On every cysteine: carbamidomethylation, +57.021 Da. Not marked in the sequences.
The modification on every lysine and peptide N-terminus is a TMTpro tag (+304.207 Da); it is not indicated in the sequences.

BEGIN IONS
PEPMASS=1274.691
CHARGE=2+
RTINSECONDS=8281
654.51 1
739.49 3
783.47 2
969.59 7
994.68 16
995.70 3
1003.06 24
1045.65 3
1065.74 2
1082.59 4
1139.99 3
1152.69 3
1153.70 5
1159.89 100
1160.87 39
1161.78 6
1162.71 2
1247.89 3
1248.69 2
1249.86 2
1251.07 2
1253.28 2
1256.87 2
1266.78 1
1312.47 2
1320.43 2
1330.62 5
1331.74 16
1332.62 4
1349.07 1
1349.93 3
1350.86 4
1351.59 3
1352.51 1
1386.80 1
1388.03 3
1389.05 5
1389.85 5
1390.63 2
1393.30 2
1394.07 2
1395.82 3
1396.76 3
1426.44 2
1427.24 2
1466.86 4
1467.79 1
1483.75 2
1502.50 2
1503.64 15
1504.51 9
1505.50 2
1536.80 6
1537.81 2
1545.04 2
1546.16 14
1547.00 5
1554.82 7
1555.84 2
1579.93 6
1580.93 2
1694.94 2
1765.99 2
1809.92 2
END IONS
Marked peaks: 739.49 is y6; 994.68 is y9 +PGT; 1065.74 is y10 +A; 1152.69 is y11 +S; 1395.82 is y13 +EN; 1466.86 is y14 +A; 1579.93 is y15 +L; 1765.99 is y17 +AD; 783.47 is b4; 969.59 is b6 +AD; 1082.59 is b7 +L; 1153.70 is b8 +A; 1396.76 is b10 +EN; 1483.75 is b11 +S; 1554.82 is b12 +A; 1809.92 is b15 +PGT; 1536.80 is b12-H2O; 995.70 is y9+i; 1467.79 is y14+i; 1555.84 is b12+i; 1580.93 is y15+i
Plausible peptides:
1. SVYEADLAENSAPGTPILQLR, 99%
Mods: only the fixed ones | Molecular formula: C106[13C]7H183N27[15N]2O37 | Monoisotopic mass: 2547.3505 Da | Share of listed intensity explained: 22% | Bonds covered: 8 of 20 | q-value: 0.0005 | From protein: Protocadherin-7 (PCDH7, O60245) | Position in protein: 311-331 | Protein's organism: Homo sapiens | Observed mass: 2547.367 Da

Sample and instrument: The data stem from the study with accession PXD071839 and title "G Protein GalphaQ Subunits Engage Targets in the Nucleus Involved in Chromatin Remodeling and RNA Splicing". The origin of the sample is Homo sapiens. Digestion protease: trypsin. Recorded with CID fragmentation (instrument: Orbitrap Fusion). Expect fragment mass errors of up to 0.5 m/z.